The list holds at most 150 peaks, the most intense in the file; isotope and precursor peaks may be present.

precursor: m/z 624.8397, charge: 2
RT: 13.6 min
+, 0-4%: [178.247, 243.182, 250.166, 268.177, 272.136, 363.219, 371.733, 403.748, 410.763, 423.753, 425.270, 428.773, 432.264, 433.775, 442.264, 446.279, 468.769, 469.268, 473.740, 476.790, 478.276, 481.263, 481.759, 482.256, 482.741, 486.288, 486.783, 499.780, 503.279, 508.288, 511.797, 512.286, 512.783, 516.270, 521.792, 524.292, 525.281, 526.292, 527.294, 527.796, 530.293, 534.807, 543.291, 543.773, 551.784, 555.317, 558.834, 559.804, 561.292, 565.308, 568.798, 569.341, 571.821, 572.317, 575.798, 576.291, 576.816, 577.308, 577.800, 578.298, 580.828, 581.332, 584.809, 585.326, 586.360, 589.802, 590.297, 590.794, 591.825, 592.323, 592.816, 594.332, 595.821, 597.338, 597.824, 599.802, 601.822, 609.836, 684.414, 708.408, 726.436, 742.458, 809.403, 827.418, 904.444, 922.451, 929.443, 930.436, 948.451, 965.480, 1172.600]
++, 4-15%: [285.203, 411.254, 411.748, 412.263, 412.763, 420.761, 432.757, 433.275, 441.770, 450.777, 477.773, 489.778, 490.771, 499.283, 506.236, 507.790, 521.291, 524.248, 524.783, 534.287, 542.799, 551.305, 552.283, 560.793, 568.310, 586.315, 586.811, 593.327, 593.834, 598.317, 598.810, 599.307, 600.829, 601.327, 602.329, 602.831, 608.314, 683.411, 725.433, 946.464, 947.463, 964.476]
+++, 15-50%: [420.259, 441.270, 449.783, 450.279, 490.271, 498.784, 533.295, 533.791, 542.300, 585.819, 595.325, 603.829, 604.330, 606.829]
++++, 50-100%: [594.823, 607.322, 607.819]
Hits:
1) KRHFRRDSF (0.99)
Mods: none; Precursor mass error: +1.0 ppm; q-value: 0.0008; Protein: Matrin-3 (MATR3, P43243); Organism: Homo sapiens; Observed mass: 1247.665 Da
Assignments:
  524.248 y4
  827.418 y6
  964.476 y7
  482.741 y7^2
  560.793 y8^2
  285.203 b2
  725.433 b5
  363.219 b5^2
  441.270 b6^2
  498.784 b7^2
  542.300 b8^2
  506.236 y4-H2O
  809.403 y6-H2O
  946.464 y7-H2O
  473.740 y7-H2O^2
  551.784 y8-H2O^2
  552.283 y8-NH3^2
  268.177 b2-NH3
  708.408 b5-NH3
  432.264 b6-H2O^2
  432.757 b6-NH3^2
  489.778 b7-H2O^2
  490.271 b7-NH3^2
  533.295 b8-H2O^2
  597.338 int. RHFR
  441.770 b6^2 13C
  490.771 b7-NH3^2 13C
  499.283 b7^2 13C
  499.780 b7^2 13C2
  542.799 b8^2 13C
  561.292 y8^2 13C
  726.436 b5 13C
  947.463 y7-H2O 13C
  965.480 y7 13C

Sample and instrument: Source species: Homo sapiens. Sample details: material: CD34-enriched hematopoietic progenitor cells from mobilized blood; clinical group: benign (no hematological malignancy); extract: HLA class I peptides (W6/32 immunoaffinity); method: nano-LC-MS/MS, Orbitrap Fusion Lumos, CID, positive. Measurement was carried out with no protease digestion. Precursor fragmentation: CID.